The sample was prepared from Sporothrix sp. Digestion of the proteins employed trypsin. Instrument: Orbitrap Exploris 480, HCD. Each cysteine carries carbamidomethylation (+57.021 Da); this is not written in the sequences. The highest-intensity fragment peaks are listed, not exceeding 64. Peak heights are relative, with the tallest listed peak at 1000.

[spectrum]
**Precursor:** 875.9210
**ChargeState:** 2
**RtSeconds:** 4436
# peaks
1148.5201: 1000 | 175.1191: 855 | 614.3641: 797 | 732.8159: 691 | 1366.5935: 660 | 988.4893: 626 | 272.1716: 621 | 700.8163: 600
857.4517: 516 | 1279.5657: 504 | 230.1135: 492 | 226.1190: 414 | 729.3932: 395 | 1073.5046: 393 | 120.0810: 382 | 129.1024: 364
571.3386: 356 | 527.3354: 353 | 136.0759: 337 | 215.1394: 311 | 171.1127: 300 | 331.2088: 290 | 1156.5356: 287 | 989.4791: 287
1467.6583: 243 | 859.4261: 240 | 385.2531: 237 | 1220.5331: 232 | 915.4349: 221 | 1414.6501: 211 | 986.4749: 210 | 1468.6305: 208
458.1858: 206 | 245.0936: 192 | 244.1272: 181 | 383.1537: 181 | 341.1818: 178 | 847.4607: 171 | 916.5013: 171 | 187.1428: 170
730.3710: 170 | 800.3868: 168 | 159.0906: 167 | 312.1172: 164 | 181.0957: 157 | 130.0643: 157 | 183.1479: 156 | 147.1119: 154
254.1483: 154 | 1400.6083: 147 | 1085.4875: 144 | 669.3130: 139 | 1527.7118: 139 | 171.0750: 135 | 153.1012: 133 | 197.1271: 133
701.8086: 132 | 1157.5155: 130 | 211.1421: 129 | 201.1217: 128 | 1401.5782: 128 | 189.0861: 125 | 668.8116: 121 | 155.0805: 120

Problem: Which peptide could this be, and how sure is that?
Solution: LGLTSMCMQDSPVGVR (99%)

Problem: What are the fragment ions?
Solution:
y10 1148.5201
y1 175.1191
y6 614.3641
y12 1366.5935
y9 988.4893
y8 857.4517
y11 1279.5657
y7 729.3932
y5 527.3354
b2 171.1127
y3 331.2088
y13 1467.6583
int(SPVG) 341.1818
int(PVG) 254.1483
b2-H2O 153.1012

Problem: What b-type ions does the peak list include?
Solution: b2.